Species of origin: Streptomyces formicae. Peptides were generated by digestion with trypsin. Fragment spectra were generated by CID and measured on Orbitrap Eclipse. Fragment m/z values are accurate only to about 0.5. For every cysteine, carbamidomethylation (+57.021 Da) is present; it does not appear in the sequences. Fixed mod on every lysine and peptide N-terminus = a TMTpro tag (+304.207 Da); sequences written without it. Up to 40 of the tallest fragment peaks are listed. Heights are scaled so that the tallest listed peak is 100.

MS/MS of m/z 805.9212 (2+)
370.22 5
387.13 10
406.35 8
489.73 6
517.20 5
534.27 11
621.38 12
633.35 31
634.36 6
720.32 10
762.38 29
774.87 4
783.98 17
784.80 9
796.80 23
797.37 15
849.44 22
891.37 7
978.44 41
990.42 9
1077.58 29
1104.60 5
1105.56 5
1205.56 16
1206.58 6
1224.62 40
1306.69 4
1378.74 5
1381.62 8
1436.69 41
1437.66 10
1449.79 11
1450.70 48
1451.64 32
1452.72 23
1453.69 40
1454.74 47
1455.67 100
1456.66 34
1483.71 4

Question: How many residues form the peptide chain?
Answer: The peptide is 11 residues long.

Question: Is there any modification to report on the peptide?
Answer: Nope.

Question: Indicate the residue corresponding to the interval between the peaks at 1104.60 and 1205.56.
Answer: The spacing of 100.96 matches threonine (T), whose residue mass is 101.05.

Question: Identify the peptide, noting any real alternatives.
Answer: TTNVEEVFPDR
Match probability: 99%

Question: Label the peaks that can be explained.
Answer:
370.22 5 y3-NH3
387.13 10 y3
406.35 8 b1
489.73 6 none
517.20 5 y4-NH3
534.27 11 y4
621.38 12 b3
633.35 31 y5
634.36 6 y5 isotope
720.32 10 b4
762.38 29 y6
774.87 4 none
783.98 17 none
784.80 9 none
796.80 23 precursor-H2O++
797.37 15 none
849.44 22 b5
891.37 7 y7
978.44 41 b6
990.42 9 y8
1077.58 29 b7
1104.60 5 y9
1105.56 5 none
1205.56 16 y10
1206.58 6 none
1224.62 40 b8
1306.69 4 none
1378.74 5 none
1381.62 8 none
1436.69 41 b10
1437.66 10 b10 isotope
1449.79 11 none
1450.70 48 none
1451.64 32 none
1452.72 23 none
1453.69 40 none
1454.74 47 none
1455.67 100 none
1456.66 34 none
1483.71 4 none

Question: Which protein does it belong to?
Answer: Glycerophosphoryl diester phosphodiesterase (KY5_1899, A0A291Q610), residues 96 to 106.

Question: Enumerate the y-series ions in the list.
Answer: y3, y4, y5, y6, y7, y8, y9 and y10.

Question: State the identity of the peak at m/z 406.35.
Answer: mz=406.35; ion=b1; description=the first residue (T), charge 1+

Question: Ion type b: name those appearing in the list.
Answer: b1, b3, b4, b5, b6, b7, b8 and b10.